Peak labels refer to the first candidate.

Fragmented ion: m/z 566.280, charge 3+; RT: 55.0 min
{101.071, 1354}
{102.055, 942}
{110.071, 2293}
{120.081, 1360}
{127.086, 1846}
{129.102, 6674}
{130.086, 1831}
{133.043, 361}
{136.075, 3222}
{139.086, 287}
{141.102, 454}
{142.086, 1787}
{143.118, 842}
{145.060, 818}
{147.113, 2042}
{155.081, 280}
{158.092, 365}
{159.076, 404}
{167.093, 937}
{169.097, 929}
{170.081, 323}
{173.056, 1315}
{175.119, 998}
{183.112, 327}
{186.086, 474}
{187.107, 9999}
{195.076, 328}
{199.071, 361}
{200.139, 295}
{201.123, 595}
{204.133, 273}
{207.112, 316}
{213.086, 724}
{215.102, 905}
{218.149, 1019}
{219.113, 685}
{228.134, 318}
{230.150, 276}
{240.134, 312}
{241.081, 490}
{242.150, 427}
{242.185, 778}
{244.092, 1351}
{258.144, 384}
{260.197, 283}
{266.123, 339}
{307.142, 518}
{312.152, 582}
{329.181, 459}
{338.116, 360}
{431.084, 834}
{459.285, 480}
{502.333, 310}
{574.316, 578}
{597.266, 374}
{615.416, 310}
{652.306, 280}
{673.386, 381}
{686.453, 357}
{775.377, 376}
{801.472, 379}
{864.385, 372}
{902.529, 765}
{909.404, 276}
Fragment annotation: 147.113 (y1) | 218.149 (y2) | 230.150 (y4^2) | 574.316 (y5) | 673.386 (y6) | 902.529 (y8) | 129.102 (y1-H2O) | 130.086 (y1-NH3) | 200.139 (y2-H2O) | 201.123 (y2-NH3) | 329.181 (y3-NH3) | 101.071 (immonium Q) | 136.075 (immonium Y)
Assignment: [+43.0058]-DVDGAYMTKVDLQAK
Reliability: 0.99
Formula: C72H117N19O26S; Calculated monoisotopic mass: 1695.8138 Da; Matched intensity: 32%; Backbone bonds with an ion: 6 of 14; Observed mass: 1695.818 Da; Order not fixed by the main ion series: D1-M7, T8-K9, L12-Q13

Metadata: Source species: Homo sapiens. Sample details: strain: HUVEC (primary human umbilical vein endothelial cells); material: endothelial cells; extract: cytoplasmic protein fraction; treatment: untreated control; method: Q Exactive, data-dependent acquisition, label-free. The protein sample was treated with trypsin for digestion. Fragmentation technique: HCD.